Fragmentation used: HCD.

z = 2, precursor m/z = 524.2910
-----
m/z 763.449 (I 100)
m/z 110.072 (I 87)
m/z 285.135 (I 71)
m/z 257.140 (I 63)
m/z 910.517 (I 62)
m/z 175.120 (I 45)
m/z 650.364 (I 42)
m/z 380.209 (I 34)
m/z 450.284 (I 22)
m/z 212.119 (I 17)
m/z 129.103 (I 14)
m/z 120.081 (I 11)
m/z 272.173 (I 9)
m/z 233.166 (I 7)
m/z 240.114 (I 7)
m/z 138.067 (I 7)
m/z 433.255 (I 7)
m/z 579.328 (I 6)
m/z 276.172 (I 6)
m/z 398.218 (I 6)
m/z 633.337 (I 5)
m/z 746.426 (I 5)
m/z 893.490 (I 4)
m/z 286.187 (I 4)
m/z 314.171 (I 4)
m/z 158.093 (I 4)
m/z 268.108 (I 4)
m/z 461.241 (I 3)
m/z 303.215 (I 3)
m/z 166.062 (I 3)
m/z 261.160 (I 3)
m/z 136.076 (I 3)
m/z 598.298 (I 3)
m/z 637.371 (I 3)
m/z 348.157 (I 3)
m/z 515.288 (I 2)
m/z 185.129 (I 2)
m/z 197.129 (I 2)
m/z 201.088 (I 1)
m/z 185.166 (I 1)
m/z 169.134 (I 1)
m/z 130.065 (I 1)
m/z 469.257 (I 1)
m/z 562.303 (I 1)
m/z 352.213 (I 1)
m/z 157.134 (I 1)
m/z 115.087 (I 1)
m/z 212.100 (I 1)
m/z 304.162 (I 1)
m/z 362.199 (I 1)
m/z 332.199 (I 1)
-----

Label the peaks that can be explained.
y(1)	175.120
y(2)	303.215
y(3)	450.284
y(4)	579.328
y(5)	650.364
y(6)	763.449
y(7)	910.517
b(2)	285.135
b(3)	398.218
b(4)	469.257
b(5)	598.298
y(1)-NH3	158.093
y(2)-NH3	286.187
y(3)-NH3	433.255
y(4)-NH3	562.303
y(5)-NH3	633.337
y(6)-NH3	746.426
y(7)-NH3	893.490
b(3)-H2O	380.209
a(2)	257.140
precursor-H2O 2+	515.288
IA-CO internal	157.134
IA internal	185.129
AE internal	201.088
FI-CO internal	233.166
FI internal	261.160
FK internal	276.172
IAE internal	314.171
FIA internal	332.199
AEF internal	348.157
FIAE internal	461.241
imm(H)	110.072
imm(F)	120.081

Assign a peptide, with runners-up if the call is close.
HFIAEFKR
Confidence: 99%

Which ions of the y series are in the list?
y1, y2, y3, y4, y5, y6 and y7.